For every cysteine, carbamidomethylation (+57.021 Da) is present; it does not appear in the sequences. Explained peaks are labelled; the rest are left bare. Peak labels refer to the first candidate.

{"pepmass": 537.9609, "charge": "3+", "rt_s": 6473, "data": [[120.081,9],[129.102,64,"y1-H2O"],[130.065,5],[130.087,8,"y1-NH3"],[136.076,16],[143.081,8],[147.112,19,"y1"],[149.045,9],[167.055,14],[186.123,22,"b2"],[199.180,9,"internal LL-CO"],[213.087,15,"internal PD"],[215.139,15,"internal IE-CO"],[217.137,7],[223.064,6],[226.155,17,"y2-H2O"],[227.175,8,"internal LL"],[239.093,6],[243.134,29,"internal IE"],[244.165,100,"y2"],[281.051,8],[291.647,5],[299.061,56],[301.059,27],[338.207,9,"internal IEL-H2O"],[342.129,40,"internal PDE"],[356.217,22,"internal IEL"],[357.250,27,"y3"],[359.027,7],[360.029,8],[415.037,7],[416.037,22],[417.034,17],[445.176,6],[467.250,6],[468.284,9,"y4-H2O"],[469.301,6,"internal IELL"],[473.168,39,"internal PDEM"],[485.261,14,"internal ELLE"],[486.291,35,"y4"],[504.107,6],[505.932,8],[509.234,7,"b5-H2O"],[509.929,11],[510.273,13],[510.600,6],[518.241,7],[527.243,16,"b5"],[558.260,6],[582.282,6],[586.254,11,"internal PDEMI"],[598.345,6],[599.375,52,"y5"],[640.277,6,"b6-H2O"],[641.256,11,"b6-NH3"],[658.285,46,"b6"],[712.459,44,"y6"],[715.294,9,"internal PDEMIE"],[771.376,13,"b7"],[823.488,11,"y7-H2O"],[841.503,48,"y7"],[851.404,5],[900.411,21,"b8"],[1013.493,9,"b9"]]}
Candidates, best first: {"GKPDEMIELLELPK": "near certain"}
Precursor error: +1.2 ppm | Bonds covered: 10 of 13 | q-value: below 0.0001 | Organism: Bacillus atrophaeus | Order not shown by the fragments: G1-K2, P3-E5

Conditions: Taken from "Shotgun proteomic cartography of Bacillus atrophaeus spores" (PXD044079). Species: Bacillus atrophaeus ATCC 9372. Sample details: strain: ATCC 9372; material: spores; extract: SDS-PAGE single band, trypsin digest. The proteins underwent trypsin digestion. Acquisition was done on Q Exactive HF.